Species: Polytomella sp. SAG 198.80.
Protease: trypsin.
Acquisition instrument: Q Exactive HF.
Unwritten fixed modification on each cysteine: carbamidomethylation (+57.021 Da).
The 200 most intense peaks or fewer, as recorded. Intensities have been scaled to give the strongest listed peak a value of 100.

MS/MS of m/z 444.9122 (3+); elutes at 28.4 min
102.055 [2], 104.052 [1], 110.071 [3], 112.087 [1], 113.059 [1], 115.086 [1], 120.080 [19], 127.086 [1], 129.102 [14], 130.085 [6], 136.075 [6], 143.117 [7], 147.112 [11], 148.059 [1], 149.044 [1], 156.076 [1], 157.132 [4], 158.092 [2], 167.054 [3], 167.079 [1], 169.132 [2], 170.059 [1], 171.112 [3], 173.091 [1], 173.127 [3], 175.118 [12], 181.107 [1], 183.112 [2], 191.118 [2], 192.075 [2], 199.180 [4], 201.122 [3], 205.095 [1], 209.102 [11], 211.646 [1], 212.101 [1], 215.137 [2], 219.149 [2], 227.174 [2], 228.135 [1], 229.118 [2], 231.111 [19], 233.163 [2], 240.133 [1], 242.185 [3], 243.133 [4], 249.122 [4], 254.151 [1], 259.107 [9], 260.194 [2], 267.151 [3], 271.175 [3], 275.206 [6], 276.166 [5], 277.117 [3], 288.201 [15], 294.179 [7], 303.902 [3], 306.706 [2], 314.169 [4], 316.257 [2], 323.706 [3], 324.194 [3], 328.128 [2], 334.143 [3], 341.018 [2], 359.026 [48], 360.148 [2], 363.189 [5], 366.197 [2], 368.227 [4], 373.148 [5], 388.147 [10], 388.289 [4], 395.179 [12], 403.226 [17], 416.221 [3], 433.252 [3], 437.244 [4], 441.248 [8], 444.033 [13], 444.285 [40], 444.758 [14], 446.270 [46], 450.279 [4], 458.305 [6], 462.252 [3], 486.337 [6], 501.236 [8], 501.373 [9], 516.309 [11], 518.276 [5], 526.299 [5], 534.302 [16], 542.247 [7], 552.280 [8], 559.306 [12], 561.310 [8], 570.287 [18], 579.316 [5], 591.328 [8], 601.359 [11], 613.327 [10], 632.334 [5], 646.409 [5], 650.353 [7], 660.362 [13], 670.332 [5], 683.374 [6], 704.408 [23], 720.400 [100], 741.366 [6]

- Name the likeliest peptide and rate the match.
  * AHKLEALEFFK, almost certain

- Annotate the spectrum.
  y1 at 147.112 | y2 at 294.179 | y3 at 441.248 | y4 at 570.287 | y5 at 683.374 | b2 at 209.102 | b4 at 450.279 | b5 at 579.316 | b6 at 650.353 | y1-H2O at 129.102 | y1-NH3 at 130.085 | y4-H2O at 552.280 | b4-NH3 at 433.252 | b5-H2O at 561.310 | a2 at 181.107 | immonium E at 102.055 | immonium H at 110.071 | immonium F at 120.080

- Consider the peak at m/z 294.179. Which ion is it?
  The ion observed at m/z 294.179 is y2. It represents the last 2 residues (FK), charge 1+.

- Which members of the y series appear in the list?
  y1, y2, y3, y4 and y5.

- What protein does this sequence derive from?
  Uncharacterized protein (PPAR00522_LOCUS6147, A0A7S0YGV5, Polytomella parva), residues 234 to 244.

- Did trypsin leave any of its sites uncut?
  1, C-terminal to K3.